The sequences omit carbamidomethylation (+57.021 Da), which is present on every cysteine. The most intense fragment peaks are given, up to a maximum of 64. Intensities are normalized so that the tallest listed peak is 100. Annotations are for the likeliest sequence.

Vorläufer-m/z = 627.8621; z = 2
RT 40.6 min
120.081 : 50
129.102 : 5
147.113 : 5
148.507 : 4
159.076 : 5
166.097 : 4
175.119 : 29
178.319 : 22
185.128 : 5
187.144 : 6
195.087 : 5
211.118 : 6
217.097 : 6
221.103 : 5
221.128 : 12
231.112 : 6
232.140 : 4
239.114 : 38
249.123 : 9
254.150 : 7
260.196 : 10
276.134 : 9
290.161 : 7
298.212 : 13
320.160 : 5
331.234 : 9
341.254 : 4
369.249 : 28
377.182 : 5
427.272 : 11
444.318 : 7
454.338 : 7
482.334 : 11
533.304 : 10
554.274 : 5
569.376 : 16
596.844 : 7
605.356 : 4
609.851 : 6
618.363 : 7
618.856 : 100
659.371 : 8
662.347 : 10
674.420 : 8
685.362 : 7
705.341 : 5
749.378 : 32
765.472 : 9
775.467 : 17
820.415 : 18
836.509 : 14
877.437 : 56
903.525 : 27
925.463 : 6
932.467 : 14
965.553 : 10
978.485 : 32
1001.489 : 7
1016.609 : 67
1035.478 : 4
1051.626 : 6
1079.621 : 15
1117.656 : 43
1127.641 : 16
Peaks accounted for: 175.12 [y(1) +R]; 674.42 [y(6)]; 775.47 [y(7) +T]; 903.53 [y(8) +Q]; 1016.61 [y(9) +L]; 1117.66 [y(10) +T]; 239.11 [b(2) +HT]; 221.10 [b(2)-H2O]; 211.12 [a(2)]; 618.86 [parent-H2O^2+]
Candidates:
1. HTLQTTVLSVR	confident
Modifications: none
Elemental formula: C54H95N17O17
Calculated monoisotopic mass: 1253.7092 Da
Precursor error: +0.4 ppm
Measured neutral mass: 1253.710 Da
Residues the ladder does not order: T6-V10

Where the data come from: Digestion: trypsin. The peptide ions were fragmented by HCD.